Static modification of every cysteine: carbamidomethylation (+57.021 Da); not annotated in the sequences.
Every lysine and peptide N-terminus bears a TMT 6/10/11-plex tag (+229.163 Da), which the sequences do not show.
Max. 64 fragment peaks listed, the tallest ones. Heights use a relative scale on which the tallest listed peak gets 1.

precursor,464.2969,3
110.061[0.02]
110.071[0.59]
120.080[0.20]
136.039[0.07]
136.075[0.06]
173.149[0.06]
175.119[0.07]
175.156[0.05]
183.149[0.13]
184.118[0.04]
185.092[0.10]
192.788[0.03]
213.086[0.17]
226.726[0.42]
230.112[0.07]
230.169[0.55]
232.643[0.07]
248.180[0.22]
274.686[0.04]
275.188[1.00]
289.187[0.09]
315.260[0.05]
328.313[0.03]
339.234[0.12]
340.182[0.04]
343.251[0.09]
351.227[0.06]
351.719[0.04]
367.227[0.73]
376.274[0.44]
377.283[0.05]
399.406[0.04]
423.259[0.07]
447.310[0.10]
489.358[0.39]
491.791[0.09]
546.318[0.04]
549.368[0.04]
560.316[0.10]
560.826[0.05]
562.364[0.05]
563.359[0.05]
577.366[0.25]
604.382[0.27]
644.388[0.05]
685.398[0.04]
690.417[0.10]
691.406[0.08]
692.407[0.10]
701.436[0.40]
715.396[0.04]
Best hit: HPLLPDIK - confident
Modified residues: only the fixed ones | Chemical formula: C60[13C]8H113N13[15N]2O15 | Monoisotopic mass: 1389.8750 Da | Neutral mass: 1389.869 Da | Residues the ladder does not order: none
Interpreted peaks: 376.274 -> y1+; 489.358 -> y2+; 604.382 -> y3+; 701.436 -> y4+; 351.227 -> y4++; 367.227 -> b1+; 184.118 -> b1++; 232.643 -> b2++; 577.366 -> b3+; 289.187 -> b3++; 339.234 -> a1+; 549.368 -> a3+; 185.092 -> PD-CO internal; 213.086 -> PD internal; 110.071 -> imm H; 230.169 -> cleaved tag; 377.283 -> y1+ isotope

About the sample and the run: Source organism: Arabidopsis thaliana. Whole 9-day-old seedlings treated 12 h with 5 µg/mL tunicamycin or untreated; urea lysis, TCA precipitation, trypsin digestion, TMT labelling, high-pH reverse-phase fractionation, nanoLC-MS/MS on Q Exactive Plus. The sample: material: whole seedlings. Proteolysis: trypsin. Fragmented by HCD.